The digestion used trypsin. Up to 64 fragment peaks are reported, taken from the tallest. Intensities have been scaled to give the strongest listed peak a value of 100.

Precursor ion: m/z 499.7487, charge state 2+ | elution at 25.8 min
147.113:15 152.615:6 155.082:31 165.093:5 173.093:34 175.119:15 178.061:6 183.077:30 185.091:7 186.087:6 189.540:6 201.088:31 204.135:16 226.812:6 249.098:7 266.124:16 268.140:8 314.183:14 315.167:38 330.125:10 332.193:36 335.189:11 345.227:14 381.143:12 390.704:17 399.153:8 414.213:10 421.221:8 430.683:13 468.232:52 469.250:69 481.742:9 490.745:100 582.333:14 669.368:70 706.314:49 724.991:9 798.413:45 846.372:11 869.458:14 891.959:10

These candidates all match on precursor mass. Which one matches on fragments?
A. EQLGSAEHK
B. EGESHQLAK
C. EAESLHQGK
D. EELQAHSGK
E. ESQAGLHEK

C.

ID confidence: 0.99
What each peak is: y1 at 147.11 | a2 at 173.09 | b2-H2O at 183.08 | int(QG) at 186.09 | b2 at 201.09 | y2 at 204.14 | int(HQ) at 266.12 | y3-H2O at 314.18 | y3-NH3 at 315.17 | y3 at 332.19 | y6++ at 335.19 | y7-H2O++ at 390.70 | b4-H2O at 399.15 | y4 at 469.25 | precursor-H2O++ at 490.75 | y5 at 582.33 | y6 at 669.37 | y7 at 798.41